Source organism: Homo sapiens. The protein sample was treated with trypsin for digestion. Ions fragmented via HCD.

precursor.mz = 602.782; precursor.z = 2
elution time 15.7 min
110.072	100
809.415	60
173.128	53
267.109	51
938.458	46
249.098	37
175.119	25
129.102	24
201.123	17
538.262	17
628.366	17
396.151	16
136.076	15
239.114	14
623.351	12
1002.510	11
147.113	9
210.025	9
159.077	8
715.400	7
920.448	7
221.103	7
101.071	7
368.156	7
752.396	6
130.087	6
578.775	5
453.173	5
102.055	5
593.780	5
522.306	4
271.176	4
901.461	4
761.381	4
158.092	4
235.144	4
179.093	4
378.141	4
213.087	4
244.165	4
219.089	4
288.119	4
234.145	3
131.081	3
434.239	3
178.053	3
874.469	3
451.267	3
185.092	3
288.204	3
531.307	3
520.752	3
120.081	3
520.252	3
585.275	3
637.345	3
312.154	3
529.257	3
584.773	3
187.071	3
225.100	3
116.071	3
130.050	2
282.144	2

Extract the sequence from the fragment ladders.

The 2+ precursor at m/z 602.782 corresponds to a neutral mass of 1203.549 Da.

y series, read from the C-terminus, beginning at water plus a proton (19.018):
y1 175.119: +156.101 = R
y2 288.204: +113.085 = L/I
y3 451.267: +163.063 = Y
y4 522.306: +71.039 = A
y5 623.351: +101.045 = T
y6 752.396: +129.045 = E
y7 809.415: +57.019 = G
y8 938.458: +129.043 = E
Delta (MH+ - last y): 266.10 = a gap (could be E + H, in either order)

Start at 1.007 (a proton) and follow the b series from the N-terminus:
b1 130.050: +129.043 = a mass that would fit E
b2 267.109: +137.059 = H
b3 396.151: +129.042 = E
b4 453.173: +57.022 = G

Combined: [gap 129.043]HEGETAYLR. These steps give only the mass of each gap. Each L may be isoleucine.

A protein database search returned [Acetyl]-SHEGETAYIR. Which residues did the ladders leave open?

129.043 Da is [Acetyl]-S, whose residues add up to 129.043.
Whole peptide: calculated 1203.552 Da, measured 1203.549.

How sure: secure, 99%
Peak identities: a1 102.055; Imm-H 110.072; b1 130.050; Imm-Y 136.076; y1-NH3 158.092; int EG-CO 159.077; y1 175.119; int EG 187.071; a2 239.114; b2-H2O 249.098; b2 267.109; y2-NH3 271.176; int GET 288.119; y2 288.204; a3 368.156; b3-H2O 378.141; b3 396.151; y3-NH3 434.239; y3 451.267; b4 453.173; y4 522.306; y9-H2O++ 529.257; y9++ 538.262; parent-H2O++ 593.780; y5 623.351; y6 752.396; y7 809.415; y8-H2O 920.448; y8 938.458